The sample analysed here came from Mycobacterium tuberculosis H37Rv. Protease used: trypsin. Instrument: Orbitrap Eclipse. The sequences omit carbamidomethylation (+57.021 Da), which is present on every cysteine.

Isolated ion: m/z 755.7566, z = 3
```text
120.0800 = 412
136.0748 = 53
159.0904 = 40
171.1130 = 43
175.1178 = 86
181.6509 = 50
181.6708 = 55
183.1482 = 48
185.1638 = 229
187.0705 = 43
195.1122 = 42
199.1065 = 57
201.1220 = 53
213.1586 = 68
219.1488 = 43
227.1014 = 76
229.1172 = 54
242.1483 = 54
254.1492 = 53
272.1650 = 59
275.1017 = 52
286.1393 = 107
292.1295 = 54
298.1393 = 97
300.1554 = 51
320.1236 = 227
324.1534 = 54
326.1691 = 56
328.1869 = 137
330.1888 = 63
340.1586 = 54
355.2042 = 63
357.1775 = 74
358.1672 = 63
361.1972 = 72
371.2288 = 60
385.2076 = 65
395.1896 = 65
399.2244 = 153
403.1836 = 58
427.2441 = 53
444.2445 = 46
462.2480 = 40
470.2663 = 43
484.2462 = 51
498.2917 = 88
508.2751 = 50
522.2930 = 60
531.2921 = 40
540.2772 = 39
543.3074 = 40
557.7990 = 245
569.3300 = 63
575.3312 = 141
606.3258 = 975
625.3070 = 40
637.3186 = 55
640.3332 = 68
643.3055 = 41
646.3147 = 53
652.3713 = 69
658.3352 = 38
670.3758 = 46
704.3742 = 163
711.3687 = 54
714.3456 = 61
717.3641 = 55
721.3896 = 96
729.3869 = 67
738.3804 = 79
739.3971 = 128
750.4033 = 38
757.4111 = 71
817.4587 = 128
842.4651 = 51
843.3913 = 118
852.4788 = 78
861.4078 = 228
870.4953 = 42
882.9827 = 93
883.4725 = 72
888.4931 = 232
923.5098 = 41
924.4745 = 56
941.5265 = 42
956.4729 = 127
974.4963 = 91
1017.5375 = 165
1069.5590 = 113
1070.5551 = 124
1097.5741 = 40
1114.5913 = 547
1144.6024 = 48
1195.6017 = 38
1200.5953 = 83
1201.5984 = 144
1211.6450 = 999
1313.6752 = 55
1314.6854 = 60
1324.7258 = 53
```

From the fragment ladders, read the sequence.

Precursor m/z 755.7566, charge 3+, neutral mass 2264.248 Da.

y ladder as read from the C-terminus, with water plus a proton (19.018) as the base:
y1 175.1178: +156.1000 = R
y2 361.1972: +186.0794 = W
y3 462.2480: +101.0508 = T
y4 575.3312: +113.0832 = L/I
y5 704.3742: +129.0430 = E
y6 817.4587: +113.0845 = L/I
y7 888.4931: +71.0344 = A
y8 1017.5375: +129.0444 = E
y9 1114.5913: +97.0538 = P
y10 1211.6450: +97.0537 = P
y11 1324.7258: +113.0808 = L/I
Difference between MH+ and the last y ion: 940.53 = an unresolved gap

b series | from N-terminus | start H+ (1.007):
b2 213.1586: +212.1513 = a gap, perhaps L/I + V
b3 328.1869: +115.0283 = D
b4 399.2244: +71.0375 = A
b5 498.2917: +99.0673 = V
b6 569.3300: +71.0383 = A
b7 670.3758: +101.0458 = T
b8 757.4111: +87.0353 = S
b9 870.4953: +113.0842 = L/I
b10 941.5265: +71.0312 = A

Reading, N- to C-terminus: {212.1513}DAVATSLALPPEALELTWR (unresolved stretches are given as masses). Any L could be I.

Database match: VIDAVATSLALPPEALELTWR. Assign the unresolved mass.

VI weighs 212.152, for the gap of 212.1513.
Its calculated mass is 2264.242 Da, and the precursor gives 2264.248.

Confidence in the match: 99%
Assigned peaks: 159.0904 imm W, 171.1130 internal AV, 175.1178 y1+, 185.1638 a2+, 187.0705 internal DA, 195.1122 internal PP, 199.1065 internal PE-CO, 201.1220 internal SL, 213.1586 b2+, 227.1014 internal PE, 229.1172 internal ID, 242.1483 internal AVA, 286.1393 internal DAV, 298.1393 internal PEA, 300.1554 internal IDA, 324.1534 internal PPE, 328.1869 b3+, 357.1775 internal DAVA, 361.1972 y2+, 371.2288 a4+, 399.2244 b4+, 462.2480 y3+, 498.2917 b5+, 508.2751 internal PPEAL, 557.7990 y9++, 569.3300 b6+, 575.3312 y4+, 606.3258 y10++, 637.3186 internal PPEALE, 652.3713 b7-H2O+, 670.3758 b7+, 704.3742 y5+, 739.3971 b8-H2O+, 757.4111 b8+, 817.4587 y6+, 852.4788 b9-H2O+, 870.4953 b9+, 888.4931 y7+, 941.5265 b10+, 1017.5375 y8+, 1097.5741 y9-NH3+, 1114.5913 y9+, 1211.6450 y10+, 1324.7258 y11+
Probable second peptide in the scan: DGFVFGEAGALMLIETEEHAK, charge 3, m/z 755.37; its peaks: 320.1236 b3+, 714.3456 y6+, 843.3913 y7+, 956.4729 y8+, 1069.5590 y9+, 1200.5953 y10+, 1313.6752 y11+